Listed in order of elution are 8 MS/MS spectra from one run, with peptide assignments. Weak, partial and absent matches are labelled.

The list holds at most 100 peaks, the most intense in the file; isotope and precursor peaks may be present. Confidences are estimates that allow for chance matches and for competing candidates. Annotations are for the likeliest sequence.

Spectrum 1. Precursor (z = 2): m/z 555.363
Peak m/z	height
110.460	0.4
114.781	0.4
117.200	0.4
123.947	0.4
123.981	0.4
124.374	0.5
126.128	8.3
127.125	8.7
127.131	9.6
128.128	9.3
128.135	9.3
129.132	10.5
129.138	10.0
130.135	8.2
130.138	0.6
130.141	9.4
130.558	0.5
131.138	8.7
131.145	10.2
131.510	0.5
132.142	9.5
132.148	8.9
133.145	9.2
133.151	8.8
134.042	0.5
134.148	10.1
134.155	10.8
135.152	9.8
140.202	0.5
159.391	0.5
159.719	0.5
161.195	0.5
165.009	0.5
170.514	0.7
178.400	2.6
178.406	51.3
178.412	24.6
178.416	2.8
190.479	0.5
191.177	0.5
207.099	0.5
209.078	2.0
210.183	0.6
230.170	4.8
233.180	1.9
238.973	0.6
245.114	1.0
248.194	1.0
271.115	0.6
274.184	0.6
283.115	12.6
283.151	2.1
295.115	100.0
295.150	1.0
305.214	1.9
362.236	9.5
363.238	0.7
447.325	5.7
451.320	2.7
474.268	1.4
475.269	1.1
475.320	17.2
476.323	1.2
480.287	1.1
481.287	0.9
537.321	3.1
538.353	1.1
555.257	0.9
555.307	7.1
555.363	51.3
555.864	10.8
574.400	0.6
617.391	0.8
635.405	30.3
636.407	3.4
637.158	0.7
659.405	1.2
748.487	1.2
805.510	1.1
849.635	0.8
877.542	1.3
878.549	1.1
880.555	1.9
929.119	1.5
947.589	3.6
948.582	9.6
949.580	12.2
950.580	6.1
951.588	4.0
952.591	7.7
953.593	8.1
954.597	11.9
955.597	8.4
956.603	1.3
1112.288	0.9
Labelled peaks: -
Proposed sequence: no reliable match
Measured neutral mass: 1108.711 Da

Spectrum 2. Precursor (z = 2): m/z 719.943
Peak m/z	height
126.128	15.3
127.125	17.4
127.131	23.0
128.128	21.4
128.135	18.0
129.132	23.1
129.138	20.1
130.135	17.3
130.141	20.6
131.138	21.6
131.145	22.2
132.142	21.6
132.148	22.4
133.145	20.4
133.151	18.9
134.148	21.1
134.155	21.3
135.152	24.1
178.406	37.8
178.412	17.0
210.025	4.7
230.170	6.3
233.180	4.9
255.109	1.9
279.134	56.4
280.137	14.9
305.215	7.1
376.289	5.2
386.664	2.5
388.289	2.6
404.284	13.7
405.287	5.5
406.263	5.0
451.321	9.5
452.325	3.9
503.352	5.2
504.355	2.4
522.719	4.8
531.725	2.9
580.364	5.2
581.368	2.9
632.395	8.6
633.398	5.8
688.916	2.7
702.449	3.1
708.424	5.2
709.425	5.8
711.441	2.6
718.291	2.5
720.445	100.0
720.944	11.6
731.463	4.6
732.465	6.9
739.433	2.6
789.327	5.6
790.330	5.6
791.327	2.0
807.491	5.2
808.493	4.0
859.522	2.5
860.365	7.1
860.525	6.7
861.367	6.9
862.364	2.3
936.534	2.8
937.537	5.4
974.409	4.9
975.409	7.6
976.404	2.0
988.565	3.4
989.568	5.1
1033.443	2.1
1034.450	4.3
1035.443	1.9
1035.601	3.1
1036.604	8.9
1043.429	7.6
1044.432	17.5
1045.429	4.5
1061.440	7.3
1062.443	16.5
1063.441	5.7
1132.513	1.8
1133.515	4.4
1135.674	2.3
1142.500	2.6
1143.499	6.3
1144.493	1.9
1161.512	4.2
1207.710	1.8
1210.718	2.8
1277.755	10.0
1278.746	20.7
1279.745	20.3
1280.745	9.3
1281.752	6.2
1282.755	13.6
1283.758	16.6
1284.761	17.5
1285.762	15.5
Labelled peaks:
451.32 y1
580.36 y2
807.49 y4
936.53 y5
1035.60 y6
404.28 b1
503.35 b2
632.40 b3
859.52 b5
988.57 b6
376.29 a1
305.22 cleaved tag
126.13 tag reporter
127.13 tag reporter
127.13 tag reporter
128.13 tag reporter
128.14 tag reporter
129.13 tag reporter
129.14 tag reporter
130.14 tag reporter
130.14 tag reporter
131.14 tag reporter
131.15 tag reporter
132.14 tag reporter
132.15 tag reporter
133.15 tag reporter
133.15 tag reporter
134.15 tag reporter
134.16 tag reporter
135.15 tag reporter
405.29 b1 iso1
452.33 y1 iso1
504.36 b2 iso1
581.37 y2 iso1
633.40 b3 iso1
808.49 y4 iso1
Proposed sequence: (tmtpro)-VVELNEK(tmtpro)
Confidence in the match: 20%
Next best: (tmtpro)-VVEINEK(tmtpro) (confidence 20%)
Mass alone cannot separate the I and L versions.
Measured neutral mass: 1437.871 Da

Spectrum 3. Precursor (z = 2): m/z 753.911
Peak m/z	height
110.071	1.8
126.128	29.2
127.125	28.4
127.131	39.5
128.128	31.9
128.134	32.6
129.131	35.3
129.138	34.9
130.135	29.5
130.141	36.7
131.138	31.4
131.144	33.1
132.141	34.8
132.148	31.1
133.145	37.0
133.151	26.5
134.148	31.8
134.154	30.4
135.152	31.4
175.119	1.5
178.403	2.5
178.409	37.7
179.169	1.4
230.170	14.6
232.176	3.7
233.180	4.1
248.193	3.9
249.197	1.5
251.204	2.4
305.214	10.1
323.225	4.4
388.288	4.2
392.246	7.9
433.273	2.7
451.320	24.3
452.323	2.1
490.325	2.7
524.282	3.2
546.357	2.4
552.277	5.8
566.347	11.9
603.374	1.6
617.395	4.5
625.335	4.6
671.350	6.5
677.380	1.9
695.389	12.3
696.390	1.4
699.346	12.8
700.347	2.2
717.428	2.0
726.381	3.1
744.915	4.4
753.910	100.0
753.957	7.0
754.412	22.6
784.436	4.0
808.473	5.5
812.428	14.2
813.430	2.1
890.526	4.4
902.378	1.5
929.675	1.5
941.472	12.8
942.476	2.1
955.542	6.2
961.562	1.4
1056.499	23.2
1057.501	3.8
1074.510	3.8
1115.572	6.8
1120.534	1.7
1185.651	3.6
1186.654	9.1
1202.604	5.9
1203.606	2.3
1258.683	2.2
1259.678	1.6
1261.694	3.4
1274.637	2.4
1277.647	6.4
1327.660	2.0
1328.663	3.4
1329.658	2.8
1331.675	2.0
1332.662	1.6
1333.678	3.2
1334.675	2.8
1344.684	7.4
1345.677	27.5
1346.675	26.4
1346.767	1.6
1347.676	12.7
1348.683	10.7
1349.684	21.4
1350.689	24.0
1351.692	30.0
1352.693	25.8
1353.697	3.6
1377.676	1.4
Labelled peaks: -
Proposed sequence: no peptide assigned
Measured neutral mass: 1505.807 Da

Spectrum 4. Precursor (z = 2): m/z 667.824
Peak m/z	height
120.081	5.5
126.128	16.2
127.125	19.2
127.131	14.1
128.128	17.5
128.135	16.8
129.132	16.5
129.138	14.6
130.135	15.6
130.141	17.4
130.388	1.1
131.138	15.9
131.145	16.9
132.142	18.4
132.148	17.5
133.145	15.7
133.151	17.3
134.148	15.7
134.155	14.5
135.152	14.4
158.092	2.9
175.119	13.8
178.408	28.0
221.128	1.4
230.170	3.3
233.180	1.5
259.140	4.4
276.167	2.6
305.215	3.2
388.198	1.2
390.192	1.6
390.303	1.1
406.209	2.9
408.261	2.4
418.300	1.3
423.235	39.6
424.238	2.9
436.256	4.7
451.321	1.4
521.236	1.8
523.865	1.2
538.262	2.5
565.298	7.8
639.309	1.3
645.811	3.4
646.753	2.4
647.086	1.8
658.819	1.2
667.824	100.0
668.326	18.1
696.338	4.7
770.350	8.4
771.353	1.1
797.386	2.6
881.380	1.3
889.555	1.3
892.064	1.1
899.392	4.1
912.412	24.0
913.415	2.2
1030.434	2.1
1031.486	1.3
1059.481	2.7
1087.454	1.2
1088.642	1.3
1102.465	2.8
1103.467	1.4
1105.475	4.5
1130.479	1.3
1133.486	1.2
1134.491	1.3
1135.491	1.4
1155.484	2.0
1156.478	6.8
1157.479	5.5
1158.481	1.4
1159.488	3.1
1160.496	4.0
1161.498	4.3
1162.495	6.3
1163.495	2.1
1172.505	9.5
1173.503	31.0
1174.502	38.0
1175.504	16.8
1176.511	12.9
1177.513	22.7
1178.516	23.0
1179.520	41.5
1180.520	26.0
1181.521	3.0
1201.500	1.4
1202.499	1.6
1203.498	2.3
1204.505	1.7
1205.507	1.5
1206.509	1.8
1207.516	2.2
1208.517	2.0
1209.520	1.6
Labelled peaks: -
Proposed sequence: no reliable match
Measured neutral mass: 1333.633 Da

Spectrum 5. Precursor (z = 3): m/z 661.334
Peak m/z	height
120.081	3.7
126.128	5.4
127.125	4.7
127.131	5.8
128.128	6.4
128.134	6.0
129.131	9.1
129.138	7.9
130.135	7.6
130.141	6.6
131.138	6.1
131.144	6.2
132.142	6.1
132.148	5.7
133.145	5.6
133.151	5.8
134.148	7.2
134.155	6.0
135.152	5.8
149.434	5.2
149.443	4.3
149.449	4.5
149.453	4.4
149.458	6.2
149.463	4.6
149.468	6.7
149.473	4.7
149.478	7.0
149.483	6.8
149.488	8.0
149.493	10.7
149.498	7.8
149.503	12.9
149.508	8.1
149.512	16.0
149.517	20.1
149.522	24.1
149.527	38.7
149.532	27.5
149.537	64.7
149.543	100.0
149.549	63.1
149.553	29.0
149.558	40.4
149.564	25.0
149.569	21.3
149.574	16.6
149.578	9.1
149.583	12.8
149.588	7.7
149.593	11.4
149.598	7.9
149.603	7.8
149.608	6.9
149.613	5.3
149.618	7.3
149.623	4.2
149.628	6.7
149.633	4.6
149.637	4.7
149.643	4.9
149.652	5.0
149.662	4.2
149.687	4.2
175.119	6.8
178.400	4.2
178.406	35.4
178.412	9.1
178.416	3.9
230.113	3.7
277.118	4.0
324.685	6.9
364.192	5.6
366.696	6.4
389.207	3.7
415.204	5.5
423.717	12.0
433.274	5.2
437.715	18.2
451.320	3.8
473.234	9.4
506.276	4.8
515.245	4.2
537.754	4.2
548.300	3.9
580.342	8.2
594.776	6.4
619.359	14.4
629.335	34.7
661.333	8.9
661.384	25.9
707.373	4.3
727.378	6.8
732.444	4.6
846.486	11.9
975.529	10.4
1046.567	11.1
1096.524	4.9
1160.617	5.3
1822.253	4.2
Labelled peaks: -
Proposed sequence: no reliable match
Measured neutral mass: 1980.980 Da

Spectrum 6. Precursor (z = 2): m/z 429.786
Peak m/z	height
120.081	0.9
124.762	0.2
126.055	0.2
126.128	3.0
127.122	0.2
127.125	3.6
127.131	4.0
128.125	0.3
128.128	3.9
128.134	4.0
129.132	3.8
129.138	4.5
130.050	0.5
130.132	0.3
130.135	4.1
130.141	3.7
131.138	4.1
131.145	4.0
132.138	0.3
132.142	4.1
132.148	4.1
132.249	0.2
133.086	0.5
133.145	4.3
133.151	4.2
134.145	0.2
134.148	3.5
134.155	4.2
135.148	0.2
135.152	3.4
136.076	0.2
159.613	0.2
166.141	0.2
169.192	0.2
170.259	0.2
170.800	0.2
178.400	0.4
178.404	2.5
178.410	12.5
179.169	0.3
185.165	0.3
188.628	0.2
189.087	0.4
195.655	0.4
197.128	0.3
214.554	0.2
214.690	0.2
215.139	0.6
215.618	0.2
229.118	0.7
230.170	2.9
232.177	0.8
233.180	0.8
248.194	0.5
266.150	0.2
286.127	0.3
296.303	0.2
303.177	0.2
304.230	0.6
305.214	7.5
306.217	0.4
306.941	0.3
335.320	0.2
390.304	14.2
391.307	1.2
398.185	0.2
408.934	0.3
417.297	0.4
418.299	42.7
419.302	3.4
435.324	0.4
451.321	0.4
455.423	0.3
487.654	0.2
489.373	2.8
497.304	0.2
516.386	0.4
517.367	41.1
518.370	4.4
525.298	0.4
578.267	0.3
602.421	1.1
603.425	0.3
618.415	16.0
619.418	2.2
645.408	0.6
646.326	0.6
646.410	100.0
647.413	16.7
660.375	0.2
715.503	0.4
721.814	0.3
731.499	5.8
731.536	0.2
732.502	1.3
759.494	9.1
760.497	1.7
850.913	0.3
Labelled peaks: -
Proposed sequence: none found
Measured neutral mass: 857.557 Da

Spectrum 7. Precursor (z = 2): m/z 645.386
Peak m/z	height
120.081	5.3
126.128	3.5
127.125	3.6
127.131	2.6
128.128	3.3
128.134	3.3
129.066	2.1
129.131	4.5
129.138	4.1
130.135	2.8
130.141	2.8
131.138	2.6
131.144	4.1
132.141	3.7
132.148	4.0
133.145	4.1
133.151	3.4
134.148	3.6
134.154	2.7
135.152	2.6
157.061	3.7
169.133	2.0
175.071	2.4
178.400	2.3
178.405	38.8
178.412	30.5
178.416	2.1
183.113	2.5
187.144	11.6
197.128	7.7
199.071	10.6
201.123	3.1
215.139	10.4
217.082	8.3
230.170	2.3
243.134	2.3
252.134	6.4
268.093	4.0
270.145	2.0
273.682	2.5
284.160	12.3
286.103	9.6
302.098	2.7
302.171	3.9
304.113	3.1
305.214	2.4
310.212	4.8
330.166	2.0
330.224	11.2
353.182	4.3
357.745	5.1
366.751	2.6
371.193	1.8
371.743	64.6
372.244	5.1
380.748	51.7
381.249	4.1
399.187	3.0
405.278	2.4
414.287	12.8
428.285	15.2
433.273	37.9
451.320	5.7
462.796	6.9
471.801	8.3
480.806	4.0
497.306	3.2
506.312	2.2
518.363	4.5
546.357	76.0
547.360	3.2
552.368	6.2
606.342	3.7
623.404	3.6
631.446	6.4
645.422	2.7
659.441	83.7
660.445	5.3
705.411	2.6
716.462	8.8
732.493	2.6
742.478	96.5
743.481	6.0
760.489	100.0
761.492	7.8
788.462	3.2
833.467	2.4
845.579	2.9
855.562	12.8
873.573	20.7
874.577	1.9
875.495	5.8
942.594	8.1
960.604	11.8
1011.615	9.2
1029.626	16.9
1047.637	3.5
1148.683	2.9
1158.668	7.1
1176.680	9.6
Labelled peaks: -
Proposed sequence: no reliable match
Measured neutral mass: 1288.757 Da

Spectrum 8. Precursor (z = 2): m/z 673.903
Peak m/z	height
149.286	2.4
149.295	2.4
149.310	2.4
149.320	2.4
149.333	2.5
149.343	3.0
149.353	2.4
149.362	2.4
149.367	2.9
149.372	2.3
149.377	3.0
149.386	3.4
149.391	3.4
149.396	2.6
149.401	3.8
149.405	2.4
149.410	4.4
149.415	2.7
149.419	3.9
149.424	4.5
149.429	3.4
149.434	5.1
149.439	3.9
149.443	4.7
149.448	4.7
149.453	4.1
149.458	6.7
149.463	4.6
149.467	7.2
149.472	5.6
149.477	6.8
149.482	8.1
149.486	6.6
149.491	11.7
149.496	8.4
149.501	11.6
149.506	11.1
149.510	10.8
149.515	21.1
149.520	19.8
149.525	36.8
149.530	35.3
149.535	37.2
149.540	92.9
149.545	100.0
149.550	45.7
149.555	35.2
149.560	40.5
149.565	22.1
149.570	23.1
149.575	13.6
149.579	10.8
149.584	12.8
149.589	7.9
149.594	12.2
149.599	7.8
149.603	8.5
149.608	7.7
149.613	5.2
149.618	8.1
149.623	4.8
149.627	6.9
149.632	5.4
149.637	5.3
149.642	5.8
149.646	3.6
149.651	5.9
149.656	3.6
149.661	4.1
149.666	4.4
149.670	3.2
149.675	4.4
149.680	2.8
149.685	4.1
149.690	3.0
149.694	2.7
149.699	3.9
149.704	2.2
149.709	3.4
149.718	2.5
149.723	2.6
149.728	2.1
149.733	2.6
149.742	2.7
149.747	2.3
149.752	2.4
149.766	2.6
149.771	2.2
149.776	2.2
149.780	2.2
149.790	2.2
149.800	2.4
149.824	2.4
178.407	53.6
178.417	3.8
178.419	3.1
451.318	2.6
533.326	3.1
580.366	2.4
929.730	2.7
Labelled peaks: -
Proposed sequence: unassigned
Measured neutral mass: 1345.791 Da

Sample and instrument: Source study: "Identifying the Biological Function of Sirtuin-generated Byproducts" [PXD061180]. Source organism: Homo sapiens. Proteins were proteolysed with trypsin. Tandem mass spectra were obtained on Orbitrap Fusion Lumos by means of HCD fragmentation.